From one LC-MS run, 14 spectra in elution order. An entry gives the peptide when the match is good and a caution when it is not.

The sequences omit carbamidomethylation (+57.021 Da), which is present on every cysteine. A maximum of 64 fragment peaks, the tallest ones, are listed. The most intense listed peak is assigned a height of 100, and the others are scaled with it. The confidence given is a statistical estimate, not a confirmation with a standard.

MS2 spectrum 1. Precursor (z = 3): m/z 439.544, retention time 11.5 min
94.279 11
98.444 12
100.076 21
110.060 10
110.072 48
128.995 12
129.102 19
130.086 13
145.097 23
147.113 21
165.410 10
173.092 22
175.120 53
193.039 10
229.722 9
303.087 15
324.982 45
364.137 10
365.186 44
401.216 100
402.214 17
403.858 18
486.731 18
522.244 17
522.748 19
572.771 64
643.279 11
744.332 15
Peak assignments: nothing assigned
Putative peptide: unidentified
Precursor neutral mass: 1315.610 Da

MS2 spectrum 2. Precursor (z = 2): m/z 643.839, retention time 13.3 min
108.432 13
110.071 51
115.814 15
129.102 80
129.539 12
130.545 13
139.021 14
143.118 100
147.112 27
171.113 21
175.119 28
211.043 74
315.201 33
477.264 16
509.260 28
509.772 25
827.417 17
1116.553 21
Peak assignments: nothing assigned
Putative peptide: not identified
Precursor neutral mass: 1285.663 Da

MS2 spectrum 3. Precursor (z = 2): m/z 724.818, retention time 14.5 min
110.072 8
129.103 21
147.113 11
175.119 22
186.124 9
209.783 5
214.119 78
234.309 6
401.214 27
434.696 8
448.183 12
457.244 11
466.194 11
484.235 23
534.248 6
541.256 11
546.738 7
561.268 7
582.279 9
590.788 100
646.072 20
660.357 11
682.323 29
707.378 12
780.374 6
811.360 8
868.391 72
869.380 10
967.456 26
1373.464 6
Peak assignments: nothing assigned
Putative peptide: not identified
Precursor neutral mass: 1447.621 Da

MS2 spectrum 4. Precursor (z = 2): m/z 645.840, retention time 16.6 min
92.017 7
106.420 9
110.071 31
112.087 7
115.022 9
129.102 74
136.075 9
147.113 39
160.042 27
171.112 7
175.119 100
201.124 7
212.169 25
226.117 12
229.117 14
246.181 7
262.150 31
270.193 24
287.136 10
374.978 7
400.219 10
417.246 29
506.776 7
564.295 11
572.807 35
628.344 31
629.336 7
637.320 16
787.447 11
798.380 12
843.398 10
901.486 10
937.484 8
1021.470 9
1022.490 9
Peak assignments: nothing assigned
Putative peptide: unidentified
Precursor neutral mass: 1289.665 Da

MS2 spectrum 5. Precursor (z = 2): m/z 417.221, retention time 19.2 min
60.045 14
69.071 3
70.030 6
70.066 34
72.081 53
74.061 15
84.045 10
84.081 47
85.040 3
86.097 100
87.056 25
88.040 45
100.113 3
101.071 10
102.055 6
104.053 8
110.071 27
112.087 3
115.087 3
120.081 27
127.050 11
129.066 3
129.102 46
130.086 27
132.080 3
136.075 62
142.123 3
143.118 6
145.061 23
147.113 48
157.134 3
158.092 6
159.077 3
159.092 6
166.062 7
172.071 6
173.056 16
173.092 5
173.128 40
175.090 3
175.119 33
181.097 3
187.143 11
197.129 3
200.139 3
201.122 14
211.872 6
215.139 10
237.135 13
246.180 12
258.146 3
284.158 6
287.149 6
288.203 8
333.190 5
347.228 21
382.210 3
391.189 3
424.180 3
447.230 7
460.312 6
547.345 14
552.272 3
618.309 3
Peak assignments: 147.113 (y1 +K) | 246.180 (y2 +V) | 347.228 (y3 +T) | 460.312 (y4 +L) | 547.345 (y5 +S) | 173.056 (b2 +DG) | 129.102 (y1-H2O) | 130.086 (y1-NH3) | 88.040 (a1) | 145.061 (a2) | 60.045 (immonium S) | 72.081 (immonium V) | 74.061 (immonium T) | 84.081 (immonium K-NH3) | 86.097 (immonium L/I) | 87.056 (immonium N)
Putative peptide: DGNSLTVK
ID confidence: 95%
Intensity explained: 53%; Precursor neutral mass: 832.427 Da

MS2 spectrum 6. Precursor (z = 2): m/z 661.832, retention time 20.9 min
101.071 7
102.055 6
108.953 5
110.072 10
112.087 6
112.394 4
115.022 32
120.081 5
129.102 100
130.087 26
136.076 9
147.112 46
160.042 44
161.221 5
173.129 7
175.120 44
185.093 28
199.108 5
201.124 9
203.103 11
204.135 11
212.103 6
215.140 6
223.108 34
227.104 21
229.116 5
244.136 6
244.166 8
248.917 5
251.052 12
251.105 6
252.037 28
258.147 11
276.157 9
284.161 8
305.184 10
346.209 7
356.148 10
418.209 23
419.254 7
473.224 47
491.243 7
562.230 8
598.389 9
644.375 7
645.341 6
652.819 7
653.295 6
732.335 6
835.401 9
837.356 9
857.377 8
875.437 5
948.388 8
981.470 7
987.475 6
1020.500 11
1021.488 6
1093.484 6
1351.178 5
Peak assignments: nothing assigned
Putative peptide: no peptide assigned
Precursor neutral mass: 1321.649 Da

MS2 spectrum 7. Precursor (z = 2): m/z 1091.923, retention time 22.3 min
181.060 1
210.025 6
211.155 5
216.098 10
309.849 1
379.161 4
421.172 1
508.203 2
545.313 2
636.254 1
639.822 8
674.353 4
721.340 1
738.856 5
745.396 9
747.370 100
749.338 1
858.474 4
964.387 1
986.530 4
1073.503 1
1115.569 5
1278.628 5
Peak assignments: nothing assigned
Putative peptide: not identified
Precursor neutral mass: 2181.831 Da

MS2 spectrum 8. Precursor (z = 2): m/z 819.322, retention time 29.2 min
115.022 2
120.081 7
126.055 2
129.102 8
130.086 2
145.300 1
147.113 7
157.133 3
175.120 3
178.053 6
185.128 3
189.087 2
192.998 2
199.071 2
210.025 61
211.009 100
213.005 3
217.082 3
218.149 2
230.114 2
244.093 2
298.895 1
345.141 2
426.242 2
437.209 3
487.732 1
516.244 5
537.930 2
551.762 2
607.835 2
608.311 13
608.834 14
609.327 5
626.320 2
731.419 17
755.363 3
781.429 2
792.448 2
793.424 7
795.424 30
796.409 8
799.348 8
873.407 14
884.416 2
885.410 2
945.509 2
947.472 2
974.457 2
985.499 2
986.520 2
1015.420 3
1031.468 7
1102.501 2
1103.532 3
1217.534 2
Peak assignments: nothing assigned
Putative peptide: no peptide assigned
Precursor neutral mass: 1636.629 Da

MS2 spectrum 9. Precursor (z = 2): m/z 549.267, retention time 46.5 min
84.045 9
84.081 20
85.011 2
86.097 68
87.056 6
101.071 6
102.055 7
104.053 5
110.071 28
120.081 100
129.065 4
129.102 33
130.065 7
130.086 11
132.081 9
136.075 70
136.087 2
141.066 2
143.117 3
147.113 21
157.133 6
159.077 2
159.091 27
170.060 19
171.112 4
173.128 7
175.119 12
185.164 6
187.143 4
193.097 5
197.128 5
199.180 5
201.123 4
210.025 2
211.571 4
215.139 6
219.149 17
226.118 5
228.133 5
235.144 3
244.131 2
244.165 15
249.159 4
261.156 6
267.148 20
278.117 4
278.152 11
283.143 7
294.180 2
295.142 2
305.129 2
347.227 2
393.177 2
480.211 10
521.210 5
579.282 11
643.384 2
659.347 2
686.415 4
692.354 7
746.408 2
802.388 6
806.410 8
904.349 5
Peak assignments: 147.113 (y1 +K) | 278.152 (y2 +M) | 393.177 (y3 +D) | 480.211 (y4 +S) | 579.282 (y5 +V) | 692.354 (y6 +L) | 806.410 (y7 +N) | 129.065 (b2 +AG) | 129.102 (y1-H2O) | 130.086 (y1-NH3) | 802.388 (b8-H2O) | 101.071 (a2) | 84.081 (immonium K-NH3) | 86.097 (immonium L/I) | 87.056 (immonium N) | 104.053 (immonium M) | 136.075 (immonium Y)
Putative peptide: AGYNLVSDMK
ID confidence: 99%
Intensity explained: 42%; Precursor neutral mass: 1096.519 Da

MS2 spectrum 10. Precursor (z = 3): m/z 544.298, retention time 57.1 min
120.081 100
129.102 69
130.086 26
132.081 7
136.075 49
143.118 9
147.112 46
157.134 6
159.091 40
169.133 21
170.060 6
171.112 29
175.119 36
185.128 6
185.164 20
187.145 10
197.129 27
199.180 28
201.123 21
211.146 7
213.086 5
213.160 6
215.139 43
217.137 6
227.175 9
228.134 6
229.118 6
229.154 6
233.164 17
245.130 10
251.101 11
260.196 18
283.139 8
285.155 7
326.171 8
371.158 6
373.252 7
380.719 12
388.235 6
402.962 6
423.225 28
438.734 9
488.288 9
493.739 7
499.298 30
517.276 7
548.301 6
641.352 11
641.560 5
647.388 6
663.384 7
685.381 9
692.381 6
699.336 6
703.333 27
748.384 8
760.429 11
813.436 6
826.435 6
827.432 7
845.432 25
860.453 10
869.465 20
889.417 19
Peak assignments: nothing assigned
Putative peptide: no peptide assigned
Precursor neutral mass: 1629.872 Da

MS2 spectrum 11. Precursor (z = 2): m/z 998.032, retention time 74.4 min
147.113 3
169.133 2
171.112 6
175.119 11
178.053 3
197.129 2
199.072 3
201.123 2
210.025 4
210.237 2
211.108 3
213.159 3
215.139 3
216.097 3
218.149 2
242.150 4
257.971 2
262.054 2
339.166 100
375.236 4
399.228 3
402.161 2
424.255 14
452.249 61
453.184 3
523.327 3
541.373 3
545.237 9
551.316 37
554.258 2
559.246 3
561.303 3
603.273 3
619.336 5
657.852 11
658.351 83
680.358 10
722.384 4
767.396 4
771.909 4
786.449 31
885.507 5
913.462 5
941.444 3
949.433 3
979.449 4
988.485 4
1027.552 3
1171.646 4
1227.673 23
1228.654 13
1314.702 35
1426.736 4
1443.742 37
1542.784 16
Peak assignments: nothing assigned
Putative peptide: unassigned
Precursor neutral mass: 1994.049 Da

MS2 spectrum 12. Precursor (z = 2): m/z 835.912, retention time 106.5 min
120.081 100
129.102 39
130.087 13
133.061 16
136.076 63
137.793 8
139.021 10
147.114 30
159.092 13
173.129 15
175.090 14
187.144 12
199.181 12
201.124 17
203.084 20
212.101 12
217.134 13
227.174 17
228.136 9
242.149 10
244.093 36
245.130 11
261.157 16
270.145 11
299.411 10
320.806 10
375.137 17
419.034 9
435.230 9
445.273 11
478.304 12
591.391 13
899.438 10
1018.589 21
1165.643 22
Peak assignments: 147.114 (y1 +K) | 478.304 (y4 +AFI) | 591.391 (y5 +I) | 1018.589 (y9) | 1165.643 (y10 +F) | 203.084 (b2 +MA) | 375.137 (b4 +GD) | 129.102 (y1-H2O) | 130.087 (y1-NH3) | 175.090 (a2) | 244.093 (int(AGD)) | 120.081 (immonium F)
Putative peptide: MAGDMFDQAIIAFIK
ID confidence: 85%
Other contenders: anything else (prob. 15%)
Intensity explained: 51%; Precursor neutral mass: 1669.809 Da

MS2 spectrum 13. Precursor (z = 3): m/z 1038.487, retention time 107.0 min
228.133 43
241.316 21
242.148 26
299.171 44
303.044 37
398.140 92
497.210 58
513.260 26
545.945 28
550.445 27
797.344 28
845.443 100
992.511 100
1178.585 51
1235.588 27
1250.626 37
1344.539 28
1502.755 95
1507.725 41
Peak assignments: nothing assigned
Putative peptide: no peptide assigned
Precursor neutral mass: 3112.439 Da

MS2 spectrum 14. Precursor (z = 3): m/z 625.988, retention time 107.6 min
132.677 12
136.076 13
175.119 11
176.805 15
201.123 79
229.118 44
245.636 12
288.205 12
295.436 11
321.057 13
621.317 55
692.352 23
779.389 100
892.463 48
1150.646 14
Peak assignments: 175.119 (y1 +R) | 288.205 (y2 +L) | 621.317 (y5 +AMM) | 692.352 (y6 +A) | 779.389 (y7 +S) | 892.463 (y8 +L) | 229.118 (b2 +DI) | 201.123 (a2)
Putative peptide: DIVNPTACILSAAMMLR
ID confidence: 90%
Intensity explained: 80%; Precursor neutral mass: 1874.942 Da

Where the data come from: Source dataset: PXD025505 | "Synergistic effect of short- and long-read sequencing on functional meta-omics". The sample: organism: human gut metagenome; material: feces; clinical group: healthy; extract: protein fraction from sequential DNA/RNA/protein extraction, in-gel tryptic digest. The digestion used trypsin. The mass spectrometer used for acquisition was Q Exactive HF.